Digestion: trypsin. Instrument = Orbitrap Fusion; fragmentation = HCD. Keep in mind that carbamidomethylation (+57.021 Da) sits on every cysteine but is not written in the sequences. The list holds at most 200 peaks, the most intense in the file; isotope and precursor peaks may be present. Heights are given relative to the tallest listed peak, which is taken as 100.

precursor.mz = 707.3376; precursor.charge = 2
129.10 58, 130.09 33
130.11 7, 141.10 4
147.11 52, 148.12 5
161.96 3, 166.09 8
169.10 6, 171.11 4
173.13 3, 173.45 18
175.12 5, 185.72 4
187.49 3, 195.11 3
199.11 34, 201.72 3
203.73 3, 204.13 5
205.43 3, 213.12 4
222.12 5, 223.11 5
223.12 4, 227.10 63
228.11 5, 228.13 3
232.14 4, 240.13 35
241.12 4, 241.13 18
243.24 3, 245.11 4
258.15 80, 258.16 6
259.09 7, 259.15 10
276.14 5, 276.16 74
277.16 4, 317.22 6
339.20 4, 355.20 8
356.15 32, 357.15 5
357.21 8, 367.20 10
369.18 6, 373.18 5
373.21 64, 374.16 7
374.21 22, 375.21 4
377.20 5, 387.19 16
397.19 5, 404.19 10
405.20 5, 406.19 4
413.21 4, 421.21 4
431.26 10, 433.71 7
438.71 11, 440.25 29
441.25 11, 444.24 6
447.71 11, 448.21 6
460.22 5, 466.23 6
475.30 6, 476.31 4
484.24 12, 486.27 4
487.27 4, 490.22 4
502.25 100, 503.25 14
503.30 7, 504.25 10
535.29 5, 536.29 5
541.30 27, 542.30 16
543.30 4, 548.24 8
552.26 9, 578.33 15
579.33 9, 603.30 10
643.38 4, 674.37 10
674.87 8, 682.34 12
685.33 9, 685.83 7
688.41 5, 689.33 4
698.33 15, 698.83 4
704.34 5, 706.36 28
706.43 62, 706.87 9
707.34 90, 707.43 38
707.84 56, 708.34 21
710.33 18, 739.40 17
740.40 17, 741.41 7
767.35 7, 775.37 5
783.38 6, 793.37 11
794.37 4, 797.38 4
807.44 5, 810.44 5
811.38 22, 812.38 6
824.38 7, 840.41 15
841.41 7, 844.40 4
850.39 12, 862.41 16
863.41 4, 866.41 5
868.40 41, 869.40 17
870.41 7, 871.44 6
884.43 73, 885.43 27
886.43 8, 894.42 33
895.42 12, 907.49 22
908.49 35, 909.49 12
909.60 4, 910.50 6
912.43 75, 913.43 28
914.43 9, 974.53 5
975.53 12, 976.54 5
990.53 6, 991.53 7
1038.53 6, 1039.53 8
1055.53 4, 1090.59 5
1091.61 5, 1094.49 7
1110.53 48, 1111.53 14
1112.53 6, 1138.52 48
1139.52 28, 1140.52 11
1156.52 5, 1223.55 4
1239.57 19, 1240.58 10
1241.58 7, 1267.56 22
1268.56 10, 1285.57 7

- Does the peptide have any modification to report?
  No, nothing to report.

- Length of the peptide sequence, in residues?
  Length: 12 residues.

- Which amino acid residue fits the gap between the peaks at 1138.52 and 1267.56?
  Gap 129.04: glutamate (E), residue mass 129.04.

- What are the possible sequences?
  TRYMSATTPEEK (prob. 0.99)

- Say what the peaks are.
  m/z 129.10: y1-H2O+
m/z 130.09: y1-NH3+
m/z 130.11: y1-H2O+ isotope
m/z 147.11: y1+
m/z 148.12: y1+ isotope
m/z 171.11: internal-TP-CO
m/z 199.11: internal-TP
m/z 227.10: internal-PE
m/z 228.11: internal-PE isotope
m/z 241.13: b2-NH3+
m/z 258.15: y2-H2O+
m/z 258.16: b2+
m/z 259.09: internal-EE
m/z 259.15: y2-H2O+ isotope
m/z 276.16: y2+
m/z 277.16: y2+ isotope
m/z 356.15: internal-PEE
m/z 357.15: internal-PEE isotope
m/z 387.19: y3-H2O+
m/z 397.19: b7-H2O++
m/z 404.19: b3-NH3+
m/z 405.20: b3-NH3+ isotope
m/z 406.19: b7++
m/z 447.71: b8-H2O++
m/z 448.21: b8-H2O++ isotope
m/z 484.24: y4-H2O+
m/z 502.25: y4+
m/z 503.25: y4+ isotope
m/z 552.26: b4+
m/z 603.30: y5+
m/z 682.34: a6+
m/z 698.33: parent-H2O++
m/z 698.83: parent-H2O++ isotope
m/z 704.34: y6+
m/z 707.34: parent++
m/z 707.84: parent++ isotope
m/z 708.34: parent++ 2nd isotope
m/z 710.33: b6+
m/z 783.38: a7+
m/z 793.37: b7-H2O+
m/z 794.37: b7-H2O+ isotope
m/z 811.38: b7+
m/z 812.38: b7+ isotope
m/z 844.40: y8-H2O+
m/z 862.41: y8+
m/z 863.41: y8+ isotope
m/z 884.43: a8+
m/z 885.43: a8+ isotope
m/z 886.43: a8+ 2nd isotope
m/z 894.42: b8-H2O+
m/z 895.42: b8-H2O+ isotope
m/z 912.43: b8+
m/z 913.43: b8+ isotope
m/z 914.43: b8+ 2nd isotope
m/z 1110.53: a10+
m/z 1111.53: a10+ isotope
m/z 1112.53: a10+ 2nd isotope
m/z 1138.52: b10+
m/z 1139.52: b10+ isotope
m/z 1140.52: b10+ 2nd isotope
m/z 1156.52: y10+
m/z 1239.57: a11+
m/z 1240.58: a11+ isotope
m/z 1241.58: a11+ 2nd isotope
m/z 1267.56: b11+
m/z 1268.56: b11+ isotope
Likely also present: KEVM[+15.9949]PAPTPAPEK [z=2] - b3+ 357.21, y3+ 373.21, y4+ 444.24, b4+ 504.25, y5+ 541.30, y7+ 739.40, y8+ 810.44, y9+ 907.49, b10+ 1038.53